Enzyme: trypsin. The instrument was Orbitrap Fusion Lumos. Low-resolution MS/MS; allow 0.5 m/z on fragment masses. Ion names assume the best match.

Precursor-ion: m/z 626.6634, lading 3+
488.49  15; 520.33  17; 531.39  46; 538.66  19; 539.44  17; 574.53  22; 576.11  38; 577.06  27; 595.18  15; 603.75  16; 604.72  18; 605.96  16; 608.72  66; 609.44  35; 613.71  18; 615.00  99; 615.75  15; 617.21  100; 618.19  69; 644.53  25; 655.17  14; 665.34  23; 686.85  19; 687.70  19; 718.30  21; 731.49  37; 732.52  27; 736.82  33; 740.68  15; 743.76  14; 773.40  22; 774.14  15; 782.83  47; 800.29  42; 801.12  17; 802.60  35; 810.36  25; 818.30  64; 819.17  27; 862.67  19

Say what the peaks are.
531.39 y5, 644.53 y6, 731.49 y7, 802.60 y8, 574.53 b10 2+, 718.30 b13 2+, 782.83 y15 2+ or b14 2+

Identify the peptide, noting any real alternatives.
WQPHISVEVASISEPAK
Chance of being right: 99%

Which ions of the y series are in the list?
y5, y6, y7 and y8.

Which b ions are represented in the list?
b10 and b13.

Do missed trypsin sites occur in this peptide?
Missed cleavages: none.

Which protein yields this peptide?
Carbohydrate-binding-like fold protein (SELMODRAFT_173602, D8RRP8), residues 1054 to 1070; it is shared, with other genes numbering 2.